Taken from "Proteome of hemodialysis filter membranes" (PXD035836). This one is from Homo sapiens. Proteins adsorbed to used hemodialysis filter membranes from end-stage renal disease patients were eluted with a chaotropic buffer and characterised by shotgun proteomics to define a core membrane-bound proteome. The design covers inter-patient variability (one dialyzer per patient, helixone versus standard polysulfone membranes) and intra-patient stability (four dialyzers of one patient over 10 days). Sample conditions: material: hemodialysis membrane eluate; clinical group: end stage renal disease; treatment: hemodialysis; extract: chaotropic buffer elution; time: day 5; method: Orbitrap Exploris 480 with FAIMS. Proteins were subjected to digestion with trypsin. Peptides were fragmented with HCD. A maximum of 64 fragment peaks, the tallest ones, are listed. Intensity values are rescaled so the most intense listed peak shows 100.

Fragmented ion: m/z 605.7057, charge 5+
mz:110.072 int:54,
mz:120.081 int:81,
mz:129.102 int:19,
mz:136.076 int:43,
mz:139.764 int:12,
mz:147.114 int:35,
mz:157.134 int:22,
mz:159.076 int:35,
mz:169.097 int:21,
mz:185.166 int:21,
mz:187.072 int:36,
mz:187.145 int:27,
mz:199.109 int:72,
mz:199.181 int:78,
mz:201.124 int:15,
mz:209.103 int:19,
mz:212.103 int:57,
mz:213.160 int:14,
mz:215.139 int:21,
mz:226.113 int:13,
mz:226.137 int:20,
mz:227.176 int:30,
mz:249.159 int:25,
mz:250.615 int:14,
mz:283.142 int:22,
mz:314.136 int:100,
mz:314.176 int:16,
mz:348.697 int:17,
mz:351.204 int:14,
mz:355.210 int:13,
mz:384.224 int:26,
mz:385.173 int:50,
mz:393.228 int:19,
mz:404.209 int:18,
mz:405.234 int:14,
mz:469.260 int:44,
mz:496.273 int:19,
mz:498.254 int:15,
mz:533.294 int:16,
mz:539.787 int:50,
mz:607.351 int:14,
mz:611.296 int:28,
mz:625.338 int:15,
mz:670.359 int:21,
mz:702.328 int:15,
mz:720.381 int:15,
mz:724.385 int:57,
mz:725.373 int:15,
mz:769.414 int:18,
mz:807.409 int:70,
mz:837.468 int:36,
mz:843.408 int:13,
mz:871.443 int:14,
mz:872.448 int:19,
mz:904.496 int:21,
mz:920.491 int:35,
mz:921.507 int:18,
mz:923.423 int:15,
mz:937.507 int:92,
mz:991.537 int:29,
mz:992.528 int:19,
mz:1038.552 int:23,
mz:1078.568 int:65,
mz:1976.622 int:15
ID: [Formyl]-VADALTNAVAHVDDMPNALSALSDLHAHK, 0.40
Measured neutral mass: 3023.492 Da
Fragment assignments:
mz:110.072 int:54 "imm H",
mz:120.081 int:81 "?",
mz:129.102 int:19 "y1-H2O",
mz:136.076 int:43 "?",
mz:139.764 int:12 "?",
mz:147.114 int:35 "y1",
mz:157.134 int:22 "?",
mz:159.076 int:35 "?",
mz:169.097 int:21 "?",
mz:185.166 int:21 "?",
mz:187.072 int:36 "?",
mz:187.145 int:27 "?",
mz:199.109 int:72 "b2",
mz:199.181 int:78 "?",
mz:201.124 int:15 "?",
mz:209.103 int:19 "?",
mz:212.103 int:57 "?",
mz:213.160 int:14 "?",
mz:215.139 int:21 "?",
mz:226.113 int:13 "?",
mz:226.137 int:20 "?",
mz:227.176 int:30 "?",
mz:249.159 int:25 "?",
mz:250.615 int:14 "?",
mz:283.142 int:22 "internal PNA",
mz:314.136 int:100 "b3",
mz:314.176 int:16 "?",
mz:348.697 int:17 "?",
mz:351.204 int:14 "?",
mz:355.210 int:13 "y3",
mz:384.224 int:26 "?",
mz:385.173 int:50 "b4",
mz:393.228 int:19 "?",
mz:404.209 int:18 "y7^2",
mz:405.234 int:14 "?",
mz:469.260 int:44 "?",
mz:496.273 int:19 "y9^2",
mz:498.254 int:15 "b5",
mz:533.294 int:16 "?",
mz:539.787 int:50 "y10^2",
mz:607.351 int:14 "?",
mz:611.296 int:28 "?",
mz:625.338 int:15 "?",
mz:670.359 int:21 "?",
mz:702.328 int:15 "b14-NH3^2",
mz:720.381 int:15 "y6",
mz:724.385 int:57 "?",
mz:725.373 int:15 "?",
mz:769.414 int:18 "?",
mz:807.409 int:70 "y7",
mz:837.468 int:36 "?",
mz:843.408 int:13 "?",
mz:871.443 int:14 "?",
mz:872.448 int:19 "?",
mz:904.496 int:21 "?",
mz:920.491 int:35 "y8",
mz:921.507 int:18 "?",
mz:923.423 int:15 "?",
mz:937.507 int:92 "?",
mz:991.537 int:29 "y9",
mz:992.528 int:19 "?",
mz:1038.552 int:23 "?",
mz:1078.568 int:65 "y10",
mz:1976.622 int:15 "?"